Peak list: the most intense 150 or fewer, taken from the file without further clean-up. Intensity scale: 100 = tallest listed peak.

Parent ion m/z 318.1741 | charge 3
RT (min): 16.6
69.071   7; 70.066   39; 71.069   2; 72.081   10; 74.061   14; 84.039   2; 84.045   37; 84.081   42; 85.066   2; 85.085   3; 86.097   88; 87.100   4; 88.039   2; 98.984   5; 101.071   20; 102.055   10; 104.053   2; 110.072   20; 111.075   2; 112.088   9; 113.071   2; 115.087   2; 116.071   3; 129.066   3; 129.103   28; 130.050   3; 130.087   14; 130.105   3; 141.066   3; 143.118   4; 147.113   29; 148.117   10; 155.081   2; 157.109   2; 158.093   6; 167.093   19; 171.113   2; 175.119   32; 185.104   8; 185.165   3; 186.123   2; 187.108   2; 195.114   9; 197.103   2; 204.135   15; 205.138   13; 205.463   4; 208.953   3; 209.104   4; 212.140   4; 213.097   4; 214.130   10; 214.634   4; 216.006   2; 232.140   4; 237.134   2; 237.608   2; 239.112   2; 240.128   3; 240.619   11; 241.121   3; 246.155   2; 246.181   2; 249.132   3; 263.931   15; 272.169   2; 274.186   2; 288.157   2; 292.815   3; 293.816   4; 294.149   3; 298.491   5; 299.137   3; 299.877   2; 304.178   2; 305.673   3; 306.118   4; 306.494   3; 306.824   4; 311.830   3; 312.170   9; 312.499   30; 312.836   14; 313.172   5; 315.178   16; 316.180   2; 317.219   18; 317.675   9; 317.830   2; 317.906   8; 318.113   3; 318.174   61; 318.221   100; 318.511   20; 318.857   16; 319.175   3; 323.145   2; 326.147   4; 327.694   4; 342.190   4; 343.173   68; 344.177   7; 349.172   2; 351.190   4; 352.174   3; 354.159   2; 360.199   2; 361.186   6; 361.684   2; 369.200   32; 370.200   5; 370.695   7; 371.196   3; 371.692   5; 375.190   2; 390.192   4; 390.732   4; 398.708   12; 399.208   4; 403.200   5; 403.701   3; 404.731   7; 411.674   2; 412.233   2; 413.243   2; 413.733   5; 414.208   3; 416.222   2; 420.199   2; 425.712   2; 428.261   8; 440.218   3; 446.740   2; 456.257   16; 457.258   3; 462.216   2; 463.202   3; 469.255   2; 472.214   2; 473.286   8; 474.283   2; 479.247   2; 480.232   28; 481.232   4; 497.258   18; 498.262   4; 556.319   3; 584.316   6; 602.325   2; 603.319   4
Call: RGEIQH[Carbamidomethyl]R (75%) / something else (25%)
Precursor neutral mass: 951.500 Da
Assignments: y1 +R = 175.119 | y2 +H[Carbamidomethyl] = 369.200 | y2 2+ = 185.104 | y3 +Q = 497.258 | y3 2+ = 249.132 | y4 2+ +I = 305.673 | y6 2+ +GE = 398.708 | b2 +RG = 214.130 | b3 +E = 343.173 | b4 +I = 456.257 | b5 +Q = 584.316 | y1-H2O = 157.109 | y1-NH3 = 158.093 | y2-H2O = 351.190 | y2-NH3 = 352.174 | y3-H2O = 479.247 | y3-NH3 = 480.232 | y3-NH3 2+ = 240.619 | y6-NH3 2+ = 390.192 | b2-NH3 = 197.103 | b3-NH3 = 326.147 | a3 = 315.178 | a4 = 428.261 | a5 = 556.319 | precursor-H2O 3+ = 312.170 | precursor-NH3 3+ = 312.499 | precursor 3+ = 318.174 | internal QH[Carbamidomethyl] = 323.145 | internal EIQ = 371.196 | imm E-H2O = 84.045 | imm L/I = 86.097 | imm Q = 101.071 | imm E = 102.055 | imm H = 110.072 | imm R-NH3 = 112.088 | imm L/I isotope = 87.100 | imm H isotope = 111.075 | y3-NH3 2+ isotope = 241.121 | precursor-NH3 3+ isotope = 312.836 | precursor-NH3 3+ 2nd isotope = 313.172 | a3 isotope = 316.180 | precursor 3+ isotope = 318.511 | b3 isotope = 344.177 | y2 isotope = 370.200 | y6 2+ isotope = 399.208 | b4 isotope = 457.258 | y3-NH3 isotope = 481.232 | y3 isotope = 498.262

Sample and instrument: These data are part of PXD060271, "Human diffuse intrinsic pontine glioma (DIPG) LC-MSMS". The biological material was derived from Homo sapiens. Sample conditions: material: cells; extract: anti-Flag immunoprecipitation. Digestion enzyme: trypsin. Instrument: Q Exactive HF (fragmentation by HCD).